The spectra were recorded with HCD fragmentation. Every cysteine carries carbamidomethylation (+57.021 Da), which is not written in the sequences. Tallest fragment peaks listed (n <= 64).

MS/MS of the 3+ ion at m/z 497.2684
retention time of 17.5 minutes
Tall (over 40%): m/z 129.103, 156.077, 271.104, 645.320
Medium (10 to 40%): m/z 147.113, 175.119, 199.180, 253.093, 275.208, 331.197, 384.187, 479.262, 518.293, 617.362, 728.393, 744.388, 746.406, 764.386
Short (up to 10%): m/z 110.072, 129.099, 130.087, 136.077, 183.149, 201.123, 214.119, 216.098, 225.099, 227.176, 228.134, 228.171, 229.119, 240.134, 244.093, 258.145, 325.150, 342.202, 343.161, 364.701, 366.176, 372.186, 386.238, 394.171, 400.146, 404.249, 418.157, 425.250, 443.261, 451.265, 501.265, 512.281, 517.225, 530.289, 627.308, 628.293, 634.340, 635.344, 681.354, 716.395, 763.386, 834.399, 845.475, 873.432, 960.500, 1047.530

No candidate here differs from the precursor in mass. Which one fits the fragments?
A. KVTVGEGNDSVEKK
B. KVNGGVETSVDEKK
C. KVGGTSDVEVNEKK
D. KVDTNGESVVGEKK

(C)
Matching b and y ions: 5 for A, 5 for B, 16 for C and 5 for D.

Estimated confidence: 99%
Peak annotations: {"645.32": "b7+", "129.10": "y1-H2O+", "746.41": "y6+", "617.36": "y5+", "518.29": "y4+", "275.21": "y2+", "147.11": "y1+", "744.39": "b8+", "728.39": "y6-H2O+", "873.43": "b9+", "845.48": "y7+", "716.40": "a8+", "130.09": "y1-NH3+", "216.10": "int. GGT", "1047.53": "y9+", "628.29": "b7-NH3+", "404.25": "y3+", "343.16": "int. EVN", "364.70": "y6-H2O++", "960.50": "y8+", "681.35": "y13++", "530.29": "b6+", "425.25": "b5-H2O+", "627.31": "b7-H2O+", "501.27": "y4-NH3+", "325.15": "int. EVN-H2O", "214.12": "int. VGG", "512.28": "b6-H2O+", "228.17": "b2+", "372.19": "int. NEK", "386.24": "y3-H2O+", "443.26": "b5+"}